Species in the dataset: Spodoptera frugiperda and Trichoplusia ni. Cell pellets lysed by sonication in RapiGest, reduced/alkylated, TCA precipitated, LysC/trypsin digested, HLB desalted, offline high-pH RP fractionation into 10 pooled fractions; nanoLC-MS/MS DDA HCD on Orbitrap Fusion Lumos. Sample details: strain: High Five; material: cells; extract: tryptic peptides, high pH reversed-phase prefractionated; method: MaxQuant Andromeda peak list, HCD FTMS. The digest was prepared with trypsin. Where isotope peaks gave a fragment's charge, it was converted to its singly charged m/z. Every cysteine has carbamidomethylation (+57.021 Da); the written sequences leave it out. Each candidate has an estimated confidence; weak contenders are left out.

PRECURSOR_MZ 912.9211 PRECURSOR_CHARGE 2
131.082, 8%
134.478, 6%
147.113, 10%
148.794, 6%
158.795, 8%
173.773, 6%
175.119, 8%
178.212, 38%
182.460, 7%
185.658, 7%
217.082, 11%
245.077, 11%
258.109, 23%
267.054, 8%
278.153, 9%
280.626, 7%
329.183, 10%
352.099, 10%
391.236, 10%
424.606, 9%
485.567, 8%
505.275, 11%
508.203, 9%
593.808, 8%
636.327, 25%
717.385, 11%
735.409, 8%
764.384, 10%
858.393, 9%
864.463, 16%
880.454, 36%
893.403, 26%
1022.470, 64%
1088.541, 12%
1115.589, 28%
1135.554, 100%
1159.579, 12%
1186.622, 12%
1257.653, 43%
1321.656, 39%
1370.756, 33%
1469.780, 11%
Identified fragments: 131.082 -> a2, 147.113 -> y1, 278.153 -> y2, 391.236 -> y3, 505.275 -> y4, 636.327 -> y5, 764.384 -> y6, 1022.470 -> y8, 1135.554 -> y9, 1321.656 -> y11
Shortlist:
1) GTTDESVIEEQMNIMK - 99%
Theoretical neutral mass: 1823.8281 Da
Error: -0.3 ppm
Protein match: Facilitated trehalose transporter Tret1-like (LOC113492048, A0A7E5VA28)
Residues: 210-225
Precursor neutral mass: 1823.828 Da